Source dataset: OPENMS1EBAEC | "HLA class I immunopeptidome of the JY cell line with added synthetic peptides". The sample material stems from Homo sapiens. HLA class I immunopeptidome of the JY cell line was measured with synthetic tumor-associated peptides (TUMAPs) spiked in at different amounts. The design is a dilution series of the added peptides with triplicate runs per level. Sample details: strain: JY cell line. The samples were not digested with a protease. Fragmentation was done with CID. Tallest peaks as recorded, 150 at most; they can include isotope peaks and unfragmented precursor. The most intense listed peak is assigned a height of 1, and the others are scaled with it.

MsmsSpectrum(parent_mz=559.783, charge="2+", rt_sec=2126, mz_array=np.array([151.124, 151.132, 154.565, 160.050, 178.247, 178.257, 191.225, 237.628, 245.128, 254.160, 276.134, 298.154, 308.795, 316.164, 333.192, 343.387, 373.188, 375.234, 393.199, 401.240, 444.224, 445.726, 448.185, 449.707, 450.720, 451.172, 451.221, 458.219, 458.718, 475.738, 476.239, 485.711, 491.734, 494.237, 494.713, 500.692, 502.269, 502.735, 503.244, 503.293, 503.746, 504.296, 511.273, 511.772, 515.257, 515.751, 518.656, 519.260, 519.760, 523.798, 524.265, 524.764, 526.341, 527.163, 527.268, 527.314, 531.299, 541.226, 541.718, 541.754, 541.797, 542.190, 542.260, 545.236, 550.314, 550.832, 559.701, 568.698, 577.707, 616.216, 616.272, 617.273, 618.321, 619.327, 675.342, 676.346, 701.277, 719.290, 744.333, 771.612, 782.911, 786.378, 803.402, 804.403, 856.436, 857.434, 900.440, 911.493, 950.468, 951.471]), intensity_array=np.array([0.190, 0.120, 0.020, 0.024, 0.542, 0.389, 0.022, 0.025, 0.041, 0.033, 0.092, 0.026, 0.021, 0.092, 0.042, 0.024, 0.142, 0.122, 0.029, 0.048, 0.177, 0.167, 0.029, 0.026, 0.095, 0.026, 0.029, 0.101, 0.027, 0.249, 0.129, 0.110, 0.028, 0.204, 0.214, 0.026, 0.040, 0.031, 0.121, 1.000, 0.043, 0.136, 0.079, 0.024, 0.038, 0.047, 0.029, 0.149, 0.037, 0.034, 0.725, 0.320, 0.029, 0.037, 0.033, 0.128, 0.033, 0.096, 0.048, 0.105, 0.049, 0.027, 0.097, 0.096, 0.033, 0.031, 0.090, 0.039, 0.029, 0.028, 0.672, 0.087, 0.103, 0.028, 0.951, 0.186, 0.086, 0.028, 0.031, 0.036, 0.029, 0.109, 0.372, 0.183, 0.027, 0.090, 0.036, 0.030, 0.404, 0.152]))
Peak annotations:
| m/z | ion |
|---|---|
| 375.234 | y3 |
| 503.293 | y4 |
| 618.321 | y5 |
| 675.342 | y6 |
| 803.402 | y7 |
| 950.468 | y8 |
| 475.738 | y8²⁺ |
| 524.265 | y9²⁺ |
| 316.164 | b3 |
| 444.224 | b4 |
| 616.272 | b6 |
| 744.333 | b7 |
| 900.440 | b8 |
| 450.720 | b8²⁺ |
| 494.237 | b9²⁺ |
| 786.378 | y7-NH3 |
| 393.199 | y7-H2O²⁺ |
| 515.257 | y9-H2O²⁺ |
| 515.751 | y9-NH3²⁺ |
| 298.154 | b3-H2O |
| 245.128 | int. PF |
| 276.134 | int. FQ |
| 373.188 | int. PFQ |
| 448.185 | int. FQGD |
| 545.236 | int. PFQGD |
| 451.221 | b8²⁺ isotope |
| 476.239 | y8²⁺ isotope |
| 504.296 | y4 isotope |
| 524.764 | y9²⁺ isotope |
| 617.273 | b6 isotope |
| 619.327 | y5 isotope |
| 676.346 | y6 isotope |
| 804.403 | y7 isotope |
| 951.471 | y8 isotope |
Rank 1: APFQGDQRSL
Posterior probability: 99%
Modified residues: none
Calculated mass: 1117.5516 Da
Intensity explained: 64%
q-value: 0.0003
Protein: Interferon regulatory factor 9 (IRF9, Q00978)
Protein positions: 199-208
Species: Homo sapiens
Order not fixed by the main ion series: none